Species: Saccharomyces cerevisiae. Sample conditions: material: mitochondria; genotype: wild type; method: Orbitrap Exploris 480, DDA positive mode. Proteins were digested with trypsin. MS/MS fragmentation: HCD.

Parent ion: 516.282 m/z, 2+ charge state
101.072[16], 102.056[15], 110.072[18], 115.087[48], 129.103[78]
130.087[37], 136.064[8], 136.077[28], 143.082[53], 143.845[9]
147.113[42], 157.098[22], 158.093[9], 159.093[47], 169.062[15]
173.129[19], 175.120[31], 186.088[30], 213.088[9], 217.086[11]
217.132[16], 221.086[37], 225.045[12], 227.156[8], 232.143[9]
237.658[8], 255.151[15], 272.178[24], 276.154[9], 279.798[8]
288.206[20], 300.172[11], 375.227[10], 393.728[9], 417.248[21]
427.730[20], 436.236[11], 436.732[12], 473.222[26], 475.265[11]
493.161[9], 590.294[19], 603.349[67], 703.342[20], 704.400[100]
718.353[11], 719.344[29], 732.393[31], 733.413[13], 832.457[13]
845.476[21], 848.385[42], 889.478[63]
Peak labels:
y(1)-H2O	129.103
W immonium	159.093
y(1)	147.113
y(1)-NH3	130.087
y(6)	732.393
y(4)-NH3	473.222
a(2)	272.178
y(7)	845.476
E immonium	102.056
b(2)	300.172
y(3)	375.227
y(2)	276.154
Best match: WLNKDVEK [95%]
Chemical formula: C47H74N12O14
Cleavages seen: 5 of 7
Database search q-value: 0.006
Protein's organism: Saccharomyces cerevisiae
Observed mass: 1030.549 Da